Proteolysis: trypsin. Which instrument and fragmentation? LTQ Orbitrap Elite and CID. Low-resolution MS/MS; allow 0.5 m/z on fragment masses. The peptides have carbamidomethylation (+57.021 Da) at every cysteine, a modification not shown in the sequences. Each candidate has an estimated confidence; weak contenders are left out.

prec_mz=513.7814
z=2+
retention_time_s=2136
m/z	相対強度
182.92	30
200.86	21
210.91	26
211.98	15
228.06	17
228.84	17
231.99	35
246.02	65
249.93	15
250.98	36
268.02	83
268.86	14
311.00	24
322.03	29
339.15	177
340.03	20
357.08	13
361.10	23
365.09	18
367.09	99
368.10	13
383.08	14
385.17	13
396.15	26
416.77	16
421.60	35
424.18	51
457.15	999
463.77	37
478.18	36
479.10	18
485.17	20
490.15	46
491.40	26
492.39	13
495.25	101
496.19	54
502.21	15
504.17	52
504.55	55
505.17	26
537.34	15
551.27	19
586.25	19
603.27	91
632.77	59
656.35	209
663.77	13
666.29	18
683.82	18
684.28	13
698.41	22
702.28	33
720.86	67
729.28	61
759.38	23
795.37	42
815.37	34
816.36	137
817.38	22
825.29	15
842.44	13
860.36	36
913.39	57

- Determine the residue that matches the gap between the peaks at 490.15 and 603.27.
  Gap: 113.12 | Match: leucine or isoleucine (L/I) | Residue mass: 113.08

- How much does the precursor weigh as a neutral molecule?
  First m/z − 1.00728, then × 2: 1025.548 Da.

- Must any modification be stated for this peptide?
  No, none.

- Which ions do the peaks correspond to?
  {"457.15": "y9++", "816.36": "y8", "603.27": "y5", "268.02": "b3", "913.39": "y9", "424.18": "b5", "490.15": "y4", "795.37": "b8", "231.99": "y2", "702.28": "y6", "396.15": "a5", "361.10": "y3", "759.38": "y7", "817.38": "y8 13C"}

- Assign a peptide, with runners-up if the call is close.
  IPGGVLEEGR
Confidence in the match: firm